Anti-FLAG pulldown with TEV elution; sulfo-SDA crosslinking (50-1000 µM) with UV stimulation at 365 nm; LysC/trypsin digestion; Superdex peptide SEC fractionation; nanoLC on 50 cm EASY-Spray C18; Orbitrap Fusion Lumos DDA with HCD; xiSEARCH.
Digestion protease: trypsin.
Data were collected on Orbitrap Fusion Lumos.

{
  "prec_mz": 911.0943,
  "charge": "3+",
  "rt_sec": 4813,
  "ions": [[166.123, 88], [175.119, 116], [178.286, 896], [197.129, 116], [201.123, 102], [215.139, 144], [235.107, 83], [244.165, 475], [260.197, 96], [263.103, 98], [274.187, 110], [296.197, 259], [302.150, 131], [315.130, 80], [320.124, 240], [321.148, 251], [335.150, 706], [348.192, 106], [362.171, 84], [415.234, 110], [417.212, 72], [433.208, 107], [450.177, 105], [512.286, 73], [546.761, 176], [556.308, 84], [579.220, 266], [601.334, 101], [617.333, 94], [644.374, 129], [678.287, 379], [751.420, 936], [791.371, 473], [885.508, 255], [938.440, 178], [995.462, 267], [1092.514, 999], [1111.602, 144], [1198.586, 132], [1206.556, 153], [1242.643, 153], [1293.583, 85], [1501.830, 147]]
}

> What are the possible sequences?
ITVFSLAQDFDNSSNPGFLVEDC[Carbamidomethyl]R (0.99)

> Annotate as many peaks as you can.
175.119 y1 | 197.129 b2-H2O | 201.123 int TV | 215.139 b2 | 235.107 int FS | 263.103 int DF | 296.197 b3-H2O | 302.150 int PGF | 315.130 int AQD | 335.150 y2 | 348.192 int TVF | 415.234 int PGFL | 450.177 y3 | 546.761 y9²⁺ | 579.220 y4 | 678.287 y5 | 791.371 y6 | 938.440 y7 | 995.462 y8 | 1092.514 y9 | 1206.556 y10 | 1293.583 y11

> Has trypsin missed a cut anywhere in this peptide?
Zero missed sites.

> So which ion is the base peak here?
m/z 1092.514: y9, the last 9 residues (PGFLVEDCR), charge 1+.

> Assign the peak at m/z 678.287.
The peak at m/z 678.287 is y5: the last 5 residues (VEDCR), charge 1+.